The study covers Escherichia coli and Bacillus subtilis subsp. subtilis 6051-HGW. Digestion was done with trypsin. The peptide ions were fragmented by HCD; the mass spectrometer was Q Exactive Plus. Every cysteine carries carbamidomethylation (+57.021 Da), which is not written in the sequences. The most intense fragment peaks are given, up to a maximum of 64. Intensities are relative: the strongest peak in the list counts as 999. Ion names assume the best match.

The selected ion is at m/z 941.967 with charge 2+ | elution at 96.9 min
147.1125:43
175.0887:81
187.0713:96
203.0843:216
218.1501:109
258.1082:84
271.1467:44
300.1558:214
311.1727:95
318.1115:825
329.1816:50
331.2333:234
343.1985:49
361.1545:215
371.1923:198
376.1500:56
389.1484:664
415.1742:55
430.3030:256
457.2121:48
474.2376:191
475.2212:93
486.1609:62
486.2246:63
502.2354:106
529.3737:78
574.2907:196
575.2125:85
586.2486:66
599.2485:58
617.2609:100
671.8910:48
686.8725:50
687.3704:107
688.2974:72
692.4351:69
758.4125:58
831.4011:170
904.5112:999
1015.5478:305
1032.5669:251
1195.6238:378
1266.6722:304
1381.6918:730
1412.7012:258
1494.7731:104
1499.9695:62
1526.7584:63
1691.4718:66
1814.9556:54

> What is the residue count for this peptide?
Length: 17 residues.

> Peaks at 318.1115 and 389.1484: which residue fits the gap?
Spacing 71.0369 -> alanine (A), residue mass 71.0371.

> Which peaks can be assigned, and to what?
147.1125 -> y1; 218.1501 -> y2; 331.2333 -> y3; 430.3030 -> y4; 529.3737 -> y5; 692.4351 -> y6; 904.5112 -> y8; 1032.5669 -> y9; 1195.6238 -> y10; 1266.6722 -> y11; 1381.6918 -> y12; 1494.7731 -> y13; 203.0843 -> b2; 318.1115 -> b3; 389.1484 -> b4; 502.2354 -> b5; 617.2609 -> b6; 688.2974 -> b7; 1015.5478 -> y9-NH3; 599.2485 -> b6-H2O; 175.0887 -> a2; 361.1545 -> a4; 474.2376 -> a5; 187.0713 -> int. AD; 258.1082 -> int. ADA; 300.1558 -> int. DAI; 371.1923 -> int. ADAI; 376.1500 -> int. PDY; 475.2212 -> int. PDYV; 574.2907 -> int. PDYVV; 687.3704 -> int. PDYVVL

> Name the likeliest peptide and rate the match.
1. MADAIDAYQPDYVVLAK [99%]

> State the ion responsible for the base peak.
For m/z 904.5112, the assignment is y8: the last 8 residues (PDYVVLAK), charge 1+.

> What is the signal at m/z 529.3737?
m/z 529.3737 is identified as y5, representing the last 5 residues (VVLAK), charge 1+.

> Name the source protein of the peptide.
Formyltetrahydrofolate deformylase (purU, P37051, Escherichia coli), residues 152 to 168.